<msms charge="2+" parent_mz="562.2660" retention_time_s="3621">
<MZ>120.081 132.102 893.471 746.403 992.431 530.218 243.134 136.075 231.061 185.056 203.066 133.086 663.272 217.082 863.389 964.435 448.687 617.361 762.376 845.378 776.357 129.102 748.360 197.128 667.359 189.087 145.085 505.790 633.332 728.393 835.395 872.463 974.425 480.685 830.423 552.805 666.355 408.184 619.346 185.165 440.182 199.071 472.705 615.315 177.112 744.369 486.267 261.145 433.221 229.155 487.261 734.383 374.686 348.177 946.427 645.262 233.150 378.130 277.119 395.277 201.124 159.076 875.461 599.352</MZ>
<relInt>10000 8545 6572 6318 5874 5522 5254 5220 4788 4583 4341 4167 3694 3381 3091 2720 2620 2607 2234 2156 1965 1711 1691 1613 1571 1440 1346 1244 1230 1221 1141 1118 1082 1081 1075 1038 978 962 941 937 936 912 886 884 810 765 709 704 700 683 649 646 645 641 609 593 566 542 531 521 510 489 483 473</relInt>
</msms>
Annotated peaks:
132.102 → y1 +L
261.145 → y2 +E
348.177 → y3 +S
617.361 → y5 +RI
746.403 → y6 +E
893.471 → y7 +F
231.061 → b2 +DD
378.130 → b3 +F
663.272 → b5 +ER
776.357 → b6 +I
863.389 → b7 +S
992.431 → b8 +E
243.134 → y2-H2O
599.352 → y5-H2O
728.393 → y6-H2O
875.461 → y7-H2O
645.262 → b5-H2O
845.378 → b7-H2O
974.425 → b8-H2O
203.066 → a2
748.360 → a6
835.395 → a7
964.435 → a8
189.087 → int. SE-CO
199.071 → int. SE-H2O
201.124 → int. IS
217.082 → int. SE
277.119 → int. FE
433.221 → int. FER
486.267 → int. ERIS
120.081 → Imm-F
ID: DDFERISEL, very strong
Calculated mass: 1122.5193 Da
Precursor mass error: -1.7 ppm
Share of listed intensity explained: 63%
Organism: Homo sapiens

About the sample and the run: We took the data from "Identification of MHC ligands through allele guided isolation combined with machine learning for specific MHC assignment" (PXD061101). Species sampled: Homo sapiens. Recorded for this sample: strain: LP-1; material: cell line MHC class I immunopeptides; extract: 20% acetonitrile C18 elution. Was there a digestion step? No, the peptides were measured without protease treatment. MS instrument: Q Exactive | fragmentation: HCD.